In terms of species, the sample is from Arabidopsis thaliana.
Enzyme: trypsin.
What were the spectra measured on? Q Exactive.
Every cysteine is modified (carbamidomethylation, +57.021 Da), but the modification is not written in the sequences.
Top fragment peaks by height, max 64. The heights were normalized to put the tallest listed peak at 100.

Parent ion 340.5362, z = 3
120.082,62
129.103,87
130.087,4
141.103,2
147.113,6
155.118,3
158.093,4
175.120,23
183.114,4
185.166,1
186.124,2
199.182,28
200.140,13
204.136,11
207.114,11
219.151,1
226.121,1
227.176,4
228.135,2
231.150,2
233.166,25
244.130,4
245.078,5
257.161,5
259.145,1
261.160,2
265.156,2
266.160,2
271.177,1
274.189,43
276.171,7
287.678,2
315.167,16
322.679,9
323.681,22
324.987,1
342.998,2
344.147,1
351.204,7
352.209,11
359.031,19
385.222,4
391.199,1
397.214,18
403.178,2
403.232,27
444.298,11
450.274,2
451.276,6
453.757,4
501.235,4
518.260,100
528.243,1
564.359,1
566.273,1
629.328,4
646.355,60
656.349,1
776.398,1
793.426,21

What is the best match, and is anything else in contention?
LLFKDEVR
How sure: secure

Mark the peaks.
120.082: imm F
158.093: y1-NH3
175.120: y1
199.182: a2
227.176: b2
233.166: int. LF-CO
244.130: int. KD
245.078: int. DE
257.161: y2-NH3
261.160: int. LF
274.189: y2
276.171: int. FK
315.167: y5-NH3²⁺
323.681: y5²⁺
344.147: int. DEV
385.222: y3-H2O
391.199: int. FKD
397.214: y6²⁺
403.232: y3
453.757: y7²⁺
501.235: y4-NH3
518.260: y4
629.328: y5-NH3
646.355: y5
776.398: y6-NH3
793.426: y6

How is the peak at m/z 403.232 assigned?
What appears at m/z 403.232 is y3, namely the last 3 residues (EVR), charge 1+.